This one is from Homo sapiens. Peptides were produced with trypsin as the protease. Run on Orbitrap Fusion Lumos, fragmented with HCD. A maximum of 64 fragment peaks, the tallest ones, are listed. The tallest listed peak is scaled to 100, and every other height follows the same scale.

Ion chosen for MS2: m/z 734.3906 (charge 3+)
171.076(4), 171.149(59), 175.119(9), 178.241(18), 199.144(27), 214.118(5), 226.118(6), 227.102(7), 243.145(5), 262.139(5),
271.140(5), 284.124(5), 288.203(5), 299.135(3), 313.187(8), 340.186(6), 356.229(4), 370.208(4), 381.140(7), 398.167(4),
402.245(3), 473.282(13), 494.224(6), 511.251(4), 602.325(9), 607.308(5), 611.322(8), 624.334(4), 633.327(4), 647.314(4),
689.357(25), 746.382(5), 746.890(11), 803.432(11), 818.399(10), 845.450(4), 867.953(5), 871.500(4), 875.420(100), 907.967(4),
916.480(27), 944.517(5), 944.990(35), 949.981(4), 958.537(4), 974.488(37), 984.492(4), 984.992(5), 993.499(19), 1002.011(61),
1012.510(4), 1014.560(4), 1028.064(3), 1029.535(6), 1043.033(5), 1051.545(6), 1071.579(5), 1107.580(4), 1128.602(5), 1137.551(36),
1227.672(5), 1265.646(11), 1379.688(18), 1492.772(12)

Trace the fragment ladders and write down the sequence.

The precursor has m/z 734.3906 and charge 3+, which gives a neutral mass of 2200.150 Da.

For the y series, read from the C-terminus and start from water plus a proton (19.018):
y1 175.119: +156.101 = R
y2 288.203: +113.084 = L/I
y3 402.245: +114.042 = N
y4 473.282: +71.037 = A
y5 602.325: +129.043 = E
y6 689.357: +87.032 = S
y7 818.399: +129.042 = E
y8 875.420: +57.021 = G
y9 974.488: +99.068 = V
y10 1137.551: +163.063 = Y
y11 1265.646: +128.095 = K
y12 1379.688: +114.042 = N
y13 1492.772: +113.084 = L/I
Beyond the last y ion, up to the whole peptide (MH+): 708.39 = residues not identified by this step

b series, N-terminal end first, starting from the mass of a proton (1.007):
b2 199.144: +198.137 = maybe V + V
b3 313.187: +114.043 = N
b4 370.208: +57.021 = G
b(n) 1227.672: +857.464 = residues not identified by this step

From b 370.208, y 1492.772 and the neutral mass: 339.18 = residues not identified by this step

Sequence with mass gaps: {198.137}NG{339.18}LNKYVGESEANLR. Leu and Ile weigh the same, so both are written L.

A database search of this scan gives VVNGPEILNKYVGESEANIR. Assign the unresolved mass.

VV accounts for the 198.137 gap (calc. 198.137).
PEI accounts for the 339.18 gap (calc. 339.179).
The peptide's calculated mass is 2200.149 Da.

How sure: very strong
Peak annotations:
y8 875.420
y18(2+) 1002.011
a2 171.149
y9 974.488
y10 1137.551
y17(2+) 944.990
y16(2+) 916.480
b2 199.144
y6 689.357
y18-NH3(2+) 993.499
y12 1379.688
y4 473.282
y13 1492.772
y14(2+) 803.432
y13(2+) 746.890
y11 1265.646
y7 818.399
y1 175.119
y5 602.325
b3 313.187
int(PE) 227.102
y19(2+) 1051.545
int(PEI) 340.186
b11 1227.672
int(NK) 243.145
int(VN) 214.118
int(GPE) 284.124
y15(2+) 867.953
int(VNG) 271.140
y19-NH3(2+) 1043.033
y2 288.203
int(NGPE) 398.167
b4 370.208
y11(2+) 633.327
y16-NH3(2+) 907.967
int(LNK) 356.229
y3 402.245